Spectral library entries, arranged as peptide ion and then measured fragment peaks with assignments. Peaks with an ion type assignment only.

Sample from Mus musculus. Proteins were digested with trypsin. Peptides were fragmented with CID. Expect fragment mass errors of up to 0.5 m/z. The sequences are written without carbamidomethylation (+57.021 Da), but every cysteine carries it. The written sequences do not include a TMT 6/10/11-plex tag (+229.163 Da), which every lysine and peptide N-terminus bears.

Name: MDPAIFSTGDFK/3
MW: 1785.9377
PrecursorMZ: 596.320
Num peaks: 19
361.14 14 b1
376.18 90 y1
515.86 27 y7++
523.14 37 y2
524.29 14 y2 isotope
537.79 93 b8-H2O++
573.18 11 b3
590.22 75 parent-H2O+++
632.71 28 b10++
638.17 41 y3
647.24 44 y10-H2O++
677.21 11 y4-H2O
695.14 56 y4
696.18 11 y4 isotope
706.32 100 b11++
757.06 55 b5
758.05 13 b5 isotope
796.17 12 y5
991.22 11 b7
ID confidence: 99%

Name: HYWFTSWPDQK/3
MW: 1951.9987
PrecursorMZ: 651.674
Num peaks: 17
358.66 48 b3++ or y4++
376.25 15 y1
377.25 4 y1 isotope
451.71 20 y5++
482.71 3 b5++
504.28 9 y2
505.35 3 y2 isotope
517.29 14 b6-H2O++
526.09 9 b6++
610.28 100 b7-H2O++ or y8-H2O++
645.59 9 parent-H2O+++
716.25 94 y4 or b3
789.32 6 b10++
964.47 3 b5
1033.36 6 b6-H2O
1051.40 8 b6
1237.44 17 y8 or b7
ID confidence: 99%

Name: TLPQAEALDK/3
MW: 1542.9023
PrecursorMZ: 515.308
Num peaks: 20
338.15 2 y4++
370.71 3 b5++
376.22 17 y1
377.21 2 y1 isotope
402.58 2 y5++
435.24 26 b6++
444.24 3 b2
470.79 100 b7++
473.13 4 y2-H2O
491.16 52 y2
492.07 8 y2 isotope
527.36 69 b8++
584.78 12 b9++
604.19 20 y3
605.15 3 y3 isotope
669.22 3 b4
675.18 4 y4
676.21 2 y4 isotope
869.24 3 b6
940.29 4 b7
ID confidence: 99%

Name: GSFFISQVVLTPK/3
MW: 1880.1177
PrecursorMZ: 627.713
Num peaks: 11
473.18 42 y2
474.28 11 y2 isotope
548.47 9 b8++
574.13 11 y3
597.99 27 b9++
607.16 2 y9++
621.87 41 parent-H2O+++
654.52 27 b10++
687.20 5 y4
705.08 100 b11++
786.55 3 y5
ID confidence: 99%